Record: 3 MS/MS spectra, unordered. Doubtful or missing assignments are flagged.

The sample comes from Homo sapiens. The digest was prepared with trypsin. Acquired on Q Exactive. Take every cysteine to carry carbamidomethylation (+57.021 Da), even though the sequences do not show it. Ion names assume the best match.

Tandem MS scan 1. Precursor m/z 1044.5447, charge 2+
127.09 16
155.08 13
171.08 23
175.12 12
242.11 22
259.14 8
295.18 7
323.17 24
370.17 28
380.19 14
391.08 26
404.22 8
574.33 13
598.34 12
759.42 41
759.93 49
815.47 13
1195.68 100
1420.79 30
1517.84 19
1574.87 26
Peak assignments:
ion	m/z
y(1)+ +R	175.12
y(4)+ +TGA	404.22
y(6)+ +GI	574.33
y(9)+ +GIA	815.47
y(13)+	1195.68
y(13)++	598.34
y(16)+ +PGA	1420.79
y(17)+ +P	1517.84
y(17)++	759.42
y(18)+ +G	1574.87
internal-GP-CO	127.09
internal-GP	155.08
internal-P[Oxidation]G	171.08
internal-P[Oxidation]GA	242.11
internal-PPGA	323.17
internal-P[Oxidation]GAQ	370.17
internal-QGPP	380.19
y(17)++ isotope	759.93
ID: GSP[Oxidation]GAQGPPGAP[Oxidation]GPLGIAGITGAR
Reliability: outside chance
Lower-ranked matches: none
Observed mass: 2087.075 Da

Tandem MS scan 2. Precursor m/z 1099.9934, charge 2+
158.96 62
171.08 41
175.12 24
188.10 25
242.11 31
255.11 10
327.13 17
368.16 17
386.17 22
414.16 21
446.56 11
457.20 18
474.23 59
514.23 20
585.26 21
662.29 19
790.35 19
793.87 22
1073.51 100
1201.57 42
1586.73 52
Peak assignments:
ion	m/z
y(1)+ +R	175.12
y(4)+ +P[Oxidation]GE	474.23
y(6)+ +GM	662.29
y(7)+ +Q	790.35
y(10)+ +P[Oxidation]GL	1073.51
y(12)+ +GA	1201.57
y(16)+	1586.73
y(16)++	793.87
y(4)-NH3+	457.20
internal-P[Oxidation]G	171.08
internal-GAP[Oxidation]	242.11
internal-P[Oxidation]GSQ	386.17
internal-P[Oxidation]GSQGA	514.23
ID: GDAGAP[Oxidation]GAP[Oxidation]GSQGAP[Oxidation]GLQGMP[Oxidation]GER
Reliability: uncertain
Lower-ranked matches: none
Observed mass: 2197.972 Da

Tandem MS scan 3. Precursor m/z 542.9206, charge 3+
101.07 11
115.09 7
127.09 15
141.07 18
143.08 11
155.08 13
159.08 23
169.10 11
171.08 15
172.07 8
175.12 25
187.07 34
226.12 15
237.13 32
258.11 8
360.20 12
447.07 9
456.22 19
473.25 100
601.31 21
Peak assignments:
ion	m/z
y(1)+ +R	175.12
y(3)+ +GQ	360.20
y(4)+ +P[Oxidation]	473.25
y(4)++	237.13
y(6)+ +GA	601.31
b(2)+ +GE	187.07
y(4)-NH3+	456.22
a(2)+	159.08
internal-GP-CO	127.09
internal-P[Oxidation]G-CO	143.08
internal-GP	155.08
internal-PA	169.10
internal-P[Oxidation]G	171.08
internal-NG	172.07
internal-GPA	226.12
internal-GSP[Oxidation]	258.11
imm Q	101.07
ID: GEVGPAGSP[Oxidation]GSNGAP[Oxidation]GQR
Reliability: outside chance
Lower-ranked matches: none
Observed mass: 1625.740 Da